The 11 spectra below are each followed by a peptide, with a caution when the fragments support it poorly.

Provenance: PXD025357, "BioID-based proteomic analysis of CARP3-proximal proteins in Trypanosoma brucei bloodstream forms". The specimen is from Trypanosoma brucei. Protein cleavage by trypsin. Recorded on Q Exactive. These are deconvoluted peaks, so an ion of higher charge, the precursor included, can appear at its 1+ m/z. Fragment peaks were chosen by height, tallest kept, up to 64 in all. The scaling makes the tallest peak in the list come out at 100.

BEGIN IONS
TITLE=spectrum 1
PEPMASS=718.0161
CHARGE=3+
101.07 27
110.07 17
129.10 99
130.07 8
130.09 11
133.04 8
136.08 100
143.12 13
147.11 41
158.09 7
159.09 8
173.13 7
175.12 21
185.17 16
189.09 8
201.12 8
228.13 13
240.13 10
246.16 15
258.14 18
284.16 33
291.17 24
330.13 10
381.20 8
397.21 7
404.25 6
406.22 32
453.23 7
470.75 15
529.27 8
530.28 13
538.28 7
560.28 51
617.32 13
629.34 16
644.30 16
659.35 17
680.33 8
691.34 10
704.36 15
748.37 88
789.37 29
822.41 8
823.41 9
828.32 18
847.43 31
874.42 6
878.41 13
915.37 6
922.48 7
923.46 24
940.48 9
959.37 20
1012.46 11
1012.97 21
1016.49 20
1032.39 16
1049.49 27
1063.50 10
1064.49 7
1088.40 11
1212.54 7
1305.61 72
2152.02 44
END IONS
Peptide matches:
- KEDRPNVTYSDVGGLDMQK | 99%
Modifications: none
Monoisotopic mass: 2151.0266 Da
Intensity explained: 59%
Protein: Proteasome regulatory ATPase subunit 3 (Tb06.3A7.520, D6XHJ3)
Position in protein: 140-158
Peak annotations:
imm Y: 136.08
y1-18: 129.10
y7: 748.37
b11: 1305.61
p: 2152.02
y1: 147.11
y3: 406.22
y8: 847.43
imm Q: 101.07
y10: 1049.49
b8-17: 923.46
y18^2 M+1: 1012.97
b2: 258.14
b11-18^2: 644.30
b8^2: 470.75
GGL internal: 228.13
y18^2: 1012.46
y1-17: 130.09
b2-18: 240.13
y6: 691.34
b8: 940.48
b7-17: 822.41
VT internal: 201.12
b4: 529.27
VT-28 internal: 173.13
b8-18: 922.48
y11: 1212.54

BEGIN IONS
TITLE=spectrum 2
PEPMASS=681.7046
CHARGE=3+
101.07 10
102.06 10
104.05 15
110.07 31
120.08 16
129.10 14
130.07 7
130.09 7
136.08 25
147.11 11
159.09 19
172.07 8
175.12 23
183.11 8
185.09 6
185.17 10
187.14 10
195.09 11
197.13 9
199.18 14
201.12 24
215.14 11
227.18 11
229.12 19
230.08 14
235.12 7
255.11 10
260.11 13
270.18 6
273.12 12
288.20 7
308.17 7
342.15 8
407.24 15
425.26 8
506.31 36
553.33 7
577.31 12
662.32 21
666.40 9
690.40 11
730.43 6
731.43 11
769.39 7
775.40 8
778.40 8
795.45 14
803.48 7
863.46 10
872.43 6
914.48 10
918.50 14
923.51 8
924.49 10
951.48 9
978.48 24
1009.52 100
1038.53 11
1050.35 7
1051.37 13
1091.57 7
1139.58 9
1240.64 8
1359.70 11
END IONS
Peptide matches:
- HGLVVPSITTDQELQHLR | 99%
Modifications: none
Monoisotopic mass: 2042.0909 Da
Intensity explained: 31%
Protein: Eukaryotic translation initiation factor 6 (EIF6, Q38B73)
Position in protein: 68-85
Peak annotations:
b5: 506.31
imm H: 110.07
y1: 175.12
b4: 407.24
y6: 795.45
y8: 1038.53
b7: 690.40
b13-18: 1359.70
b2: 195.09
imm Q: 101.07
imm E: 102.06
y5: 666.40
y9: 1139.58
y3: 425.26
y7: 923.51
y10: 1240.64
y4: 553.33
y2: 288.20
y13^2: 769.39
b3: 308.17
b8: 803.48
GLV internal: 270.18

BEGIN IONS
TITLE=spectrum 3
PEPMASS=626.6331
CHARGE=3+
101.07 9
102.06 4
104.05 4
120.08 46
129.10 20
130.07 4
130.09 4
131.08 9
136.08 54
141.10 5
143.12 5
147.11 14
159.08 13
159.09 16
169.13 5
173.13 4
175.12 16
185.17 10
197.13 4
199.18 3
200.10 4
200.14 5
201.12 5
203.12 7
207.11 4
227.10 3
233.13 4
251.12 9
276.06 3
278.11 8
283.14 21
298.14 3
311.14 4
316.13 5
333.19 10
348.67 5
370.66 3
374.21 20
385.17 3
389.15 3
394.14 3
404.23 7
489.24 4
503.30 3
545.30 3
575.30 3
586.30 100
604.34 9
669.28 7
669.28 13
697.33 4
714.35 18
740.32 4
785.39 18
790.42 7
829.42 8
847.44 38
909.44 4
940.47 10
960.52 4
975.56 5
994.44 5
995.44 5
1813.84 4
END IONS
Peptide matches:
- LVDC(+57.02)IFMDVAQPDQAR | 90%
Modifications: carbamidomethylation on C4
Monoisotopic mass: 1876.8812 Da
Intensity explained: 41%
Peak annotations:
y5: 586.30
imm F: 120.08
y3: 374.21
y7: 785.39
y6: 714.35
y1: 175.12
a2: 185.17
imm Q: 101.07
b8 M+1: 995.44
b8: 994.44
y6-18^2: 348.67
y6-17: 697.33
y4: 489.24
imm M: 104.05
DC(+57.02)I internal: 389.15
FMD internal: 394.14

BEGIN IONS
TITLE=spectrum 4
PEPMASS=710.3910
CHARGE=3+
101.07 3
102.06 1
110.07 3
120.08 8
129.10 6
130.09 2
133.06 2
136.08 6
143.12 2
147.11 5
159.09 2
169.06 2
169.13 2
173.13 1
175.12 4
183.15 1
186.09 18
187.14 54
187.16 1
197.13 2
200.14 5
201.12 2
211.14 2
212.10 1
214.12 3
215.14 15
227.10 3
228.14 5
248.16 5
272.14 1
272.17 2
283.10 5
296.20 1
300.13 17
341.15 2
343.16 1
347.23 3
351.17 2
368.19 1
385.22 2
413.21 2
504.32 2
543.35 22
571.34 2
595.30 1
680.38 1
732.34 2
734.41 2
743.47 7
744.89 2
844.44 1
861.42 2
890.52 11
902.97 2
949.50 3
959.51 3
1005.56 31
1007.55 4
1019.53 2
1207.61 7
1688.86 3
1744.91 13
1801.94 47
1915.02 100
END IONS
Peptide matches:
- TILGGTVFREPIIC(+57.02)SNVPR | 90%
Modifications: carbamidomethylation on C14
Monoisotopic mass: 2128.1463 Da
Intensity explained: 63%
Protein: Isocitrate dehydrogenase [NADP] (Tb11.03.0230, Q387G0)
Position in protein: 101-119
Peak annotations:
y17: 1915.02
a2: 187.14
y16: 1801.94
y18-18^2: 1005.56
b2: 215.14
y15: 1744.91
imm F: 120.08
LGG internal: 228.14
y1: 175.12
y17-17^2: 949.50
NV internal: 214.12
EP internal: 227.10
b2-18: 197.13
PI internal: 211.14
TV internal: 201.12
y2: 272.17
y6: 732.34
TV-28 internal: 173.13
imm E: 102.06
y14^2: 844.44
PI-28 internal: 183.15

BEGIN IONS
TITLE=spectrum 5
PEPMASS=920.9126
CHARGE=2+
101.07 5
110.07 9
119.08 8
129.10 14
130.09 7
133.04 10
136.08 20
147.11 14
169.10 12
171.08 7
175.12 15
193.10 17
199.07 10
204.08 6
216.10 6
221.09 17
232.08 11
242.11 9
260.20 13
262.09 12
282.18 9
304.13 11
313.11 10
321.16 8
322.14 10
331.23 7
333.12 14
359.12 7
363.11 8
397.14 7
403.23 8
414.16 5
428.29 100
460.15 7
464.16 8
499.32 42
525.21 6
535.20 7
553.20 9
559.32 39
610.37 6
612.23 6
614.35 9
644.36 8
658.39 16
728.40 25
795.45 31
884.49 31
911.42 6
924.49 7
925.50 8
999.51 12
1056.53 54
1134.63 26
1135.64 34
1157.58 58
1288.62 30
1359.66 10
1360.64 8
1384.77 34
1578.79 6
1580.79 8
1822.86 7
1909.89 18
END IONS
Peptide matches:
- GYTC(+57.02)AMTGDGVNDAPALK | 99%
Modifications: carbamidomethylation on C4
Monoisotopic mass: 1839.8131 Da
Intensity explained: 61%
Peak annotations:
y4: 428.29
y12: 1157.58
y11: 1056.53
y5: 499.32
y9: 884.49
y13: 1288.62
y7: 728.40
imm Y: 136.08
a2: 193.10
b2: 221.09
TC(+57.02)A internal: 333.12
y1-18: 129.10
y1: 147.11
y2: 260.20
y10: 999.51
TC(+57.02) internal: 262.09
AP internal: 169.10
b3-18: 304.13
C(+57.02)A internal: 232.08
b3: 322.14
y14: 1359.66
imm C(cam): 133.04
PAL internal: 282.18
b5: 553.20
y6: 614.35
b4-18: 464.16
C(+57.02)AM internal: 363.11
b5-18: 535.20
y3: 331.23
y1-17: 130.09
a5: 525.21
C(+57.02)A-28 internal: 204.08

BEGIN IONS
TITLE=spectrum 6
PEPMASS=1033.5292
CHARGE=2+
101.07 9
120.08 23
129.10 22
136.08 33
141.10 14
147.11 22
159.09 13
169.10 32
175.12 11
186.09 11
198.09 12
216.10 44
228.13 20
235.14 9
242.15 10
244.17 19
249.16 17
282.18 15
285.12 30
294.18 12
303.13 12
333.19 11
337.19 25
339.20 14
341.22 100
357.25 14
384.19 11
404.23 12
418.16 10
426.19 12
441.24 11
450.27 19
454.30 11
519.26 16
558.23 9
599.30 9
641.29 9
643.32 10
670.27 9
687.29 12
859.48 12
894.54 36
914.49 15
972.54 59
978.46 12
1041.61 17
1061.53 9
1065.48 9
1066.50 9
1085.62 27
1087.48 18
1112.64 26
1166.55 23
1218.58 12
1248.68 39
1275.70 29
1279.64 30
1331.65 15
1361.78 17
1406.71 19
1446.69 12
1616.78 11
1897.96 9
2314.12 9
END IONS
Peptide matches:
- PAPAIGIDLGTTYSC(+57.02)VGVFK | 90%
Modifications: carbamidomethylation on C15
Monoisotopic mass: 2065.0554 Da
Intensity explained: 22%
Protein: Heat shock 70 kDa protein, putative (Tb07.29K4.620, Q57VR7)
Position in protein: 2-21
Peak annotations:
imm Y: 136.08
b2: 169.10
b4: 337.19
imm F: 120.08
y1: 147.11
y1-18: 129.10
b5: 450.27
PAI internal: 282.18
PAIG internal: 339.20
a2: 141.10
y13: 1446.69
y11: 1218.58
y2: 294.18
AIG internal: 242.15
Probably co-isolated: SQSVEGAMYAFPTIELPPK (2+), giving b2 216.10, y2 244.17, b3 303.13, y3 341.22, y4 454.30, y8 894.54, y9 1041.61, y10 1112.64, y11 1275.70

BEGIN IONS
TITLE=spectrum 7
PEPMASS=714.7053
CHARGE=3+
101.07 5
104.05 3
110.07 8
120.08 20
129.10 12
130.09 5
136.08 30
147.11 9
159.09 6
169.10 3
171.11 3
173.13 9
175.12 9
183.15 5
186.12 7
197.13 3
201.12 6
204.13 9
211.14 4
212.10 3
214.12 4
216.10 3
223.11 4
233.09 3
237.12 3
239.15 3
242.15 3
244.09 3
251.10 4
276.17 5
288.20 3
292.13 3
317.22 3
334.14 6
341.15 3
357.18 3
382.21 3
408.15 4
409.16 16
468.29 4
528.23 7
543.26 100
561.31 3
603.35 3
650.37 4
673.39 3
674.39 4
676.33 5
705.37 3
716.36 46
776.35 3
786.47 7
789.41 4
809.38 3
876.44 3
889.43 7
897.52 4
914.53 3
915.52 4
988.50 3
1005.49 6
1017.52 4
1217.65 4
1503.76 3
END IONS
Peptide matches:
- HIGTALGLSSSIESIDVADTR | 90%
Modifications: none
Monoisotopic mass: 2141.0964 Da
Intensity explained: 11%
Protein: Leucine-rich repeat protein (LRRP) (Tb11.01.5250, Q382G9)
Position in protein: 233-253
Peak annotations:
y1: 175.12
imm H: 110.07
y9: 1005.49
y6: 676.33
y2: 276.17
y7: 789.41
y4-17^2: 223.11
b7: 650.37
y8: 876.44
y5: 561.31

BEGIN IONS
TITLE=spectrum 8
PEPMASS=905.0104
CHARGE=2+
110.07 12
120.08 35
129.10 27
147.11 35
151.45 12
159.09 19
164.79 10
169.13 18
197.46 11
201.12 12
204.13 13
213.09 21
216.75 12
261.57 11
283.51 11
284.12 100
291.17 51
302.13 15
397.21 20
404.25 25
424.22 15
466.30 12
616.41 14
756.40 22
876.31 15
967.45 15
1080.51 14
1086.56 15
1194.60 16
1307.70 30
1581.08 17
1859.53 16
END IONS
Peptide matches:
- (+42.01)-ATSLSDVNHIILVLSGK | 90%
Modifications: acetylation on the N-terminus
Monoisotopic mass: 1808.0044 Da
Intensity explained: 50%
Protein: Cytosolic Fe-S cluster assembly factor NUBP2 homolog (Tb07.27M11.840, Q57WQ0)
Position in protein: 2-18
Peak annotations:
b3-18: 284.12
y3: 291.17
y1: 147.11
y1-18: 129.10
y4: 404.25
b4-18: 397.21
b3: 302.13
b9: 967.45
y6: 616.41
y2: 204.13
SL internal: 201.12
imm H: 110.07

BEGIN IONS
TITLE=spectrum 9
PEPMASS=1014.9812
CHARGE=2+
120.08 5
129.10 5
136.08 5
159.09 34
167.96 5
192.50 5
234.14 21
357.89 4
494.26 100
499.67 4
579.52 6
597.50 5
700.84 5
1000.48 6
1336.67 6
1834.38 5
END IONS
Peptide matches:
- SAIWNGPM(+15.99)GVFEMVPYSK | 60%
Peak annotations:
y4: 494.26
imm W: 159.09
y2: 234.14
y12-64: 1336.67
y8: 1000.48
imm Y: 136.08
y12^2: 700.84
imm F: 120.08
y1-18: 129.10

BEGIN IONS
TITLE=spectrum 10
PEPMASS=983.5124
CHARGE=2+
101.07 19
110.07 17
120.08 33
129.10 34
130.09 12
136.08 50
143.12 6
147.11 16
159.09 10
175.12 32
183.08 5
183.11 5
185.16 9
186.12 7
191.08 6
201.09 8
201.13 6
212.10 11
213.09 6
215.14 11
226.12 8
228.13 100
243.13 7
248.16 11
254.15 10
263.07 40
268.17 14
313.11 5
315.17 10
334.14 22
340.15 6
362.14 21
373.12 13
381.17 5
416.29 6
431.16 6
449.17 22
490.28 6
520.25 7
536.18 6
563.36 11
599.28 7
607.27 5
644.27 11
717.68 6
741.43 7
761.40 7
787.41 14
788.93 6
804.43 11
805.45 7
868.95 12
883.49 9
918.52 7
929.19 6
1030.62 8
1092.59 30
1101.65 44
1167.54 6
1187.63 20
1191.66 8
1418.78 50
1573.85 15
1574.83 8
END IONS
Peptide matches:
- SVM(+15.99)DVGGLVSDDIVFGIVK | 90%
Modifications: oxidation on M3
Monoisotopic mass: 1965.0129 Da
Intensity explained: 41%
Protein: Adenylate kinase, putative (Tb10.70.5150, Q38BZ2)
Position in protein: 51-69
Peak annotations:
GGL internal: 228.13
y14: 1418.78
y1-18: 129.10
imm F: 120.08
y10: 1092.59
b4: 449.17
b3: 334.14
VM(+15.99)D internal: 362.14
y1: 147.11
y1-17: 130.09
b7-18: 644.27
y5: 563.36
y11: 1191.66
b4-18: 431.16
y4: 416.29

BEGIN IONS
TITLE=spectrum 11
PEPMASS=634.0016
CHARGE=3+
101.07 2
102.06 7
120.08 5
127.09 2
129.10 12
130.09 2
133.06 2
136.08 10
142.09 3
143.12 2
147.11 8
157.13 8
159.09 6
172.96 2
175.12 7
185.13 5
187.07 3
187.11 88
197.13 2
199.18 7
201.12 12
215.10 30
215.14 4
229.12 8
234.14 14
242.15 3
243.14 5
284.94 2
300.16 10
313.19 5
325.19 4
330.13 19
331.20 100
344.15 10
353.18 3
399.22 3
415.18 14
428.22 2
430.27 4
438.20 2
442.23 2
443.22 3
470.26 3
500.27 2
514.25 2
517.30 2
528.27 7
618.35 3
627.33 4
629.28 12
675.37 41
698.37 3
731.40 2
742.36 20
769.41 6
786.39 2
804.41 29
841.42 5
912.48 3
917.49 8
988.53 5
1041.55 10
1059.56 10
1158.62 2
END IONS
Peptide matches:
- DVDIDALVAAIEGTSVPSK | 99%
Modifications: none
Monoisotopic mass: 1898.9837 Da
Intensity explained: 85%
Protein: N-acetyltransferase, putative (Tb07.22O10.340, Q57XN8)
Position in protein: 16-34
Peak annotations:
y3: 331.20
a2: 187.11
y7: 675.37
b2: 215.10
y8: 804.41
b7: 742.36
b3: 330.13
y2: 234.14
DIDA internal: 415.18
b6: 629.28
DI-28 internal: 201.12
y1-18: 129.10
IDA internal: 300.16
y11: 1059.56
y11-18: 1041.55
DID internal: 344.15
y1: 147.11
y9: 917.49
AL-28 internal: 157.13
DI internal: 229.12
imm E: 102.06
IE internal: 243.14
y10: 988.53
AL internal: 185.13
y3-18: 313.19
y4: 430.27
IE-28 internal: 215.14
y6: 618.35
DA internal: 187.07
b9: 912.48
DALV internal: 399.22
b4: 443.22
VAA internal: 242.15
y8-18: 786.39
y1-17: 130.09
VP internal: 197.13
y12: 1158.62
y5: 517.30
y5-17: 500.27